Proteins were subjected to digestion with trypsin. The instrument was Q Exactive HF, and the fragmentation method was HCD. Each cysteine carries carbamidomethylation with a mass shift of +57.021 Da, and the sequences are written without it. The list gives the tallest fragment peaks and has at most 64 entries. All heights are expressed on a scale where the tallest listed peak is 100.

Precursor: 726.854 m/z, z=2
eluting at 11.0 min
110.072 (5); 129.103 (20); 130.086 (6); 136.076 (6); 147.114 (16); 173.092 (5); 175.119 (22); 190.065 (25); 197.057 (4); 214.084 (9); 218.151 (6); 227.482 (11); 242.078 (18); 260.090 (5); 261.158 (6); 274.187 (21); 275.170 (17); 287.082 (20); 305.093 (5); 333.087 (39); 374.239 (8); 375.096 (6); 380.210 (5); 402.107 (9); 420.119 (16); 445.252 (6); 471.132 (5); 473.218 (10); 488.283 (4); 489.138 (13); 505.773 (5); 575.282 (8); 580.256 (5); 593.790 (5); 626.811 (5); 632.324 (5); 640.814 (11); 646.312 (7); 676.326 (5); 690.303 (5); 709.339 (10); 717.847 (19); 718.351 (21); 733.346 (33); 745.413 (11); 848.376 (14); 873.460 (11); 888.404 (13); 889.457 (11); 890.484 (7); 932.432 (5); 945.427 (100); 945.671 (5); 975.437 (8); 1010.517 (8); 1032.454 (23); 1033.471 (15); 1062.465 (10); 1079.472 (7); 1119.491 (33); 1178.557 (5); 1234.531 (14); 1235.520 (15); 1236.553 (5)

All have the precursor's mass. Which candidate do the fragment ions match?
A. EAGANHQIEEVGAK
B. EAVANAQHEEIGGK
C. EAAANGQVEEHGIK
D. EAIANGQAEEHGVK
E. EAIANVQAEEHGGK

Candidate A. b and y ions matched to peaks: 13 for A, 6 for B, 2 for C, 2 for D and 3 for E.

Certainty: 99%
Assignments: {"imm. H": 110.072, "y1-H2O": 129.103, "y1-NH3": 130.086, "y1": 147.114, "a2": 173.092, "y2": 218.151, "y3": 275.170, "y4": 374.239, "y9 2+": 505.773, "b6": 580.256, "y12 2+": 626.811, "y6": 632.324, "b7-H2O": 690.303, "prec-H2O 2+": 717.847, "prec-NH3 2+": 718.351, "y7": 745.413, "y8": 873.460, "b9-H2O": 932.432, "y9": 1010.517, "b10-NH3": 1062.465, "b10": 1079.472, "b11": 1178.557}